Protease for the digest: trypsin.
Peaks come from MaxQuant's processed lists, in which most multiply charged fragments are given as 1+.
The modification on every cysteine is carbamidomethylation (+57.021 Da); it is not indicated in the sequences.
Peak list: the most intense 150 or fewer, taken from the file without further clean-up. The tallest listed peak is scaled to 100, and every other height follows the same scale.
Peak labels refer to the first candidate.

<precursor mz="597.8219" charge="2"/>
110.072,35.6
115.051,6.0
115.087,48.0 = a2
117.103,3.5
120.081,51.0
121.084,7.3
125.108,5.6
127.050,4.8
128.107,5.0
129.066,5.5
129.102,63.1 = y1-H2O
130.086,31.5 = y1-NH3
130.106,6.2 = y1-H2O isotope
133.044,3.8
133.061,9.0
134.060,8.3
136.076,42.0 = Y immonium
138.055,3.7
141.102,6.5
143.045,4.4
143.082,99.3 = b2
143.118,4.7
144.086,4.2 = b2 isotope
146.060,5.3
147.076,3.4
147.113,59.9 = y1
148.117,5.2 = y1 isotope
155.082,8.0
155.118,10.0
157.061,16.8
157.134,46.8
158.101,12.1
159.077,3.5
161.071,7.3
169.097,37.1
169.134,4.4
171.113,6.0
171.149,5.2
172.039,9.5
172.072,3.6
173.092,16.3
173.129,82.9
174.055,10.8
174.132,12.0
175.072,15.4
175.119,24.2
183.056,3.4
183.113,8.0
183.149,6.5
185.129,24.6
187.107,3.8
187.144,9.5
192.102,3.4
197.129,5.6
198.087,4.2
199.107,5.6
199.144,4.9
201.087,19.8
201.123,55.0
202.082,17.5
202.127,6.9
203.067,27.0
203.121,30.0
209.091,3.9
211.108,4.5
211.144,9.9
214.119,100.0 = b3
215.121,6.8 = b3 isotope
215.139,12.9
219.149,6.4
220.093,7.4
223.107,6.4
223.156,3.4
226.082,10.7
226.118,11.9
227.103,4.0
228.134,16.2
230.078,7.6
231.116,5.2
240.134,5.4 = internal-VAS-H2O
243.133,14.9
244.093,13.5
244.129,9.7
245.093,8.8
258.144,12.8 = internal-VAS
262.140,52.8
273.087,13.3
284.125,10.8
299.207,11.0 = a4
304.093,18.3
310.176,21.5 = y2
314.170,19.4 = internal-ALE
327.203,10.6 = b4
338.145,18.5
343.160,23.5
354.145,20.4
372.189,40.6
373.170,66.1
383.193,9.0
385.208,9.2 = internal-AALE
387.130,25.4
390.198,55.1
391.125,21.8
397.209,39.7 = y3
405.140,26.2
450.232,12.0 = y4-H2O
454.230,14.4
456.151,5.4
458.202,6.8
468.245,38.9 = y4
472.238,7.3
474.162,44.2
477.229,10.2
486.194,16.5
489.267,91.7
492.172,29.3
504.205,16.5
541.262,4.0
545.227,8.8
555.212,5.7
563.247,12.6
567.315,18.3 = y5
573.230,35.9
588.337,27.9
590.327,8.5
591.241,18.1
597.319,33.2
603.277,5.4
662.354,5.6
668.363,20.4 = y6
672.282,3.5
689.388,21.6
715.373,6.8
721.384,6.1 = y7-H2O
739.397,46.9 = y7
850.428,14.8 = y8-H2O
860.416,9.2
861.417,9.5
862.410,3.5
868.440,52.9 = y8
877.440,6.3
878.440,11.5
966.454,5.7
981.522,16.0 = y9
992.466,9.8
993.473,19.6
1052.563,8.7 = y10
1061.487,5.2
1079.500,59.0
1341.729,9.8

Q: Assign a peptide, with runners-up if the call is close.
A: AAALEATVASYK [99%]